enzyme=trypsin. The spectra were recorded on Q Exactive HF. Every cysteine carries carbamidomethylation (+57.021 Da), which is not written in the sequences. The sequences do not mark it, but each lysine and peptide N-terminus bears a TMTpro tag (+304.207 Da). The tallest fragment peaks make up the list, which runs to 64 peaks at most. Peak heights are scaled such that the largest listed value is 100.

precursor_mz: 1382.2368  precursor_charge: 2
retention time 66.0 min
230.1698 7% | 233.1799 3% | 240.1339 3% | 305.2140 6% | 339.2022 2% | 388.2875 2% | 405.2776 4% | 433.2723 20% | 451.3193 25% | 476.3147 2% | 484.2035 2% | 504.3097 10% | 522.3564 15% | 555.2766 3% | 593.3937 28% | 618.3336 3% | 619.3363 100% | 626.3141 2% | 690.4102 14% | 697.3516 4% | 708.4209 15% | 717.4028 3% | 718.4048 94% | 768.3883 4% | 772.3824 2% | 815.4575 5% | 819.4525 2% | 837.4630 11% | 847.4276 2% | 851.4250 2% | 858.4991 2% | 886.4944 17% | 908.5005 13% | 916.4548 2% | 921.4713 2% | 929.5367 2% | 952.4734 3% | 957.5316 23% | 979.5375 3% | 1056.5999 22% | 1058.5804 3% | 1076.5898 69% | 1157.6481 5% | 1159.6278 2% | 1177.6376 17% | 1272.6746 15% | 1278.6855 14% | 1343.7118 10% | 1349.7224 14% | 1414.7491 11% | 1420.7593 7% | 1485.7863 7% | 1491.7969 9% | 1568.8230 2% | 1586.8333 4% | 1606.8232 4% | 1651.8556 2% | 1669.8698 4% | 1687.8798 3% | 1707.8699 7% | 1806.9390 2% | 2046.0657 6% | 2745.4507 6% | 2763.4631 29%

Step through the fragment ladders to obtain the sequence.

In neutral form, the 2+ precursor at m/z 1382.2368 has a mass of 2762.459 Da.

Reading the y ions from the C-terminus, with water plus a proton (19.018) as the start:
y1 451.3193: +432.3015 = K(+304.21)
y2 522.3564: +71.0371 = A
y3 593.3937: +71.0373 = A
y4 708.4209: +115.0272 = D
y5 837.4630: +129.0421 = E
y6 908.5005: +71.0375 = A
y7 979.5375: +71.0370 = A
y8 1076.5898: +97.0523 = P
y9 1177.6376: +101.0478 = T
y10 1278.6855: +101.0479 = T
y11 1349.7224: +71.0369 = A
y12 1420.7593: +71.0369 = A
y13 1491.7969: +71.0376 = A
y14 1606.8232: +115.0263 = D
y15 1707.8699: +101.0467 = T
y16 1806.9390: +99.0691 = V
y(n) 2046.0657: +239.1267 = residues left unassigned
Beyond the last y ion, up to the whole peptide (MH+): 717.40 = residues left unassigned

Stepping through the b ions from the N-terminus, beginning from a proton (1.007):
b1 433.2723: +432.2650 = Q with the terminal +304.21
b2 504.3097: +71.0374 = A
b3 619.3363: +115.0266 = D
b4 718.4048: +99.0685 = V
b5 815.4575: +97.0527 = P
b6 886.4944: +71.0369 = A
b7 957.5316: +71.0372 = A
b8 1056.5999: +99.0683 = V
b9 1157.6481: +101.0482 = T
b10 1272.6746: +115.0265 = D
b11 1343.7118: +71.0372 = A
b12 1414.7491: +71.0373 = A
b13 1485.7863: +71.0372 = A
b14 1586.8333: +101.0470 = T
b15 1687.8798: +101.0465 = T

Answer: the peptide is QADVPAAVTDAAATTPAAEDAAK, with calculated mass 2762.458 Da.

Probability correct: 0.99
Fragment matches:
ion	m/z
y1	451.3193
y2	522.3564
y3	593.3937
y4	708.4209
y5	837.4630
y6	908.5005
y7	979.5375
y8	1076.5898
y9	1177.6376
y10	1278.6855
y11	1349.7224
y12	1420.7593
y13	1491.7969
y14	1606.8232
y15	1707.8699
y16	1806.9390
y19	2046.0657
b1	433.2723
b2	504.3097
b3	619.3363
b4	718.4048
b5	815.4575
b6	886.4944
b7	957.5316
b8	1056.5999
b9	1157.6481
b10	1272.6746
b11	1343.7118
b12	1414.7491
b13	1485.7863
b14	1586.8333
b15	1687.8798
y4-H2O	690.4102
y5-H2O	819.4525
y8-H2O	1058.5804
y9-H2O	1159.6278
b14-H2O	1568.8230
b15-H2O	1669.8698
a1	405.2776
a2	476.3147
a6	858.4991
a7	929.5367
prec	2763.4631
int. PAA	240.1339
int. VPAA	339.2022
int. PAAED	484.2035
int. PAAVTD	555.2766
tag ion	305.2140